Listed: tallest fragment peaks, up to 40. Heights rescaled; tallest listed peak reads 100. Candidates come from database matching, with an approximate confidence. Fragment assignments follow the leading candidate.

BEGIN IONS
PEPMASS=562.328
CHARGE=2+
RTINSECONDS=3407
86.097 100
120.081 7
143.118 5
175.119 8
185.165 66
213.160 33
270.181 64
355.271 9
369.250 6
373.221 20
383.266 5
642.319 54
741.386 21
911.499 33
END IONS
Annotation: 175.119 (y1 +R); 373.221 (y3 +TP); 642.319 (y6 +PGD); 741.386 (y7 +V); 911.499 (y9 +GI); 213.160 (b2 +IV); 270.181 (b3 +G); 383.266 (b4 +I); 185.165 (a2); 355.271 (a4); 369.250 (int(VGIV)); 86.097 (immonium L/I)
First choice: IVGIVPGDTPR
Reliability: 99%
Share of listed intensity explained: 97%
Cleavages seen: 6 of 10
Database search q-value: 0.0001
Precursor neutral mass: 1122.641 Da
Order not fixed by the main ion series: I1-V2, P6-D8, T9-P10

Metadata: Sample species: Microbacterium sp. LEw-1055. Sample details: strain: Viu22. Protease used: trypsin. The measurements were made on Q Exactive HF.